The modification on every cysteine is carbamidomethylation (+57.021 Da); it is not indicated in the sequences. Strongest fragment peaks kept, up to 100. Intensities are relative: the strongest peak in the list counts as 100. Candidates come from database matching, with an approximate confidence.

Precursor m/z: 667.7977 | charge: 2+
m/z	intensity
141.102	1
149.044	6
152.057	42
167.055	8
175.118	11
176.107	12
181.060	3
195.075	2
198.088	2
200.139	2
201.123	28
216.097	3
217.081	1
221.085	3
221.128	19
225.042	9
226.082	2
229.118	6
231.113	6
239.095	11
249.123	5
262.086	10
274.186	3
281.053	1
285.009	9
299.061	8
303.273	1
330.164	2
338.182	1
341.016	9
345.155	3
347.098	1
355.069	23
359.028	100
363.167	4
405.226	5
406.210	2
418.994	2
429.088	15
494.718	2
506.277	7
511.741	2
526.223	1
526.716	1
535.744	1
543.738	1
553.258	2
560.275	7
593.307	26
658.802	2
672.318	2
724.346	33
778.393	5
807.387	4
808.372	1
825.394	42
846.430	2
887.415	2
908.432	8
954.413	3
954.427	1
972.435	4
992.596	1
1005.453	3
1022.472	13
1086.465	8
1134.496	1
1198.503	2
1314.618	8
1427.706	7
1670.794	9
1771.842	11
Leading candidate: FTNM(+15.99)TMSTMVR
Confidence: firm
Explained intensity: 35% | Cleavages seen: 9 of 10 | Source protein: Serine/threonine-protein phosphatase Pgam5, mitochondrial (pgam-5, Q09422) | Residues: 136-146 | Species: Caenorhabditis elegans | Stretches of unproven order: F1-T2
Peaks accounted for: 825.394 = y7 | 724.346 = y6 | 593.307 = y5 | 221.128 = a2 | 1022.472 = y9-CH4SO | 175.118 = y1 | 908.432 = y8-CH4SO | 1086.465 = y9 | 506.277 = y4 | 231.113 = b2-H2O | 249.123 = b2 | 405.226 = y3 | 807.387 = y7-H2O | 363.167 = b3 | 972.435 = y8 | 274.186 = y2 | 345.155 = b3-H2O | 511.741 = y9-CH4SO 2+ | 658.802 = p-H2O 2+ | 808.372 = y7-NH3 | 954.427 = y8-H2O | 543.738 = y9 2+

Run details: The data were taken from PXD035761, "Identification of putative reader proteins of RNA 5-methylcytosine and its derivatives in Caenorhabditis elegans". The sample originates from Caenorhabditis elegans. The sample: material: whole worm lysate, RNA bait pulldown; time: gravid adult; medium: NGM plates with E. coli HB101. Digestion: trypsin. Instrument: Q Exactive. Fragment peaks have been charge-reduced to 1+ wherever their charge could be determined.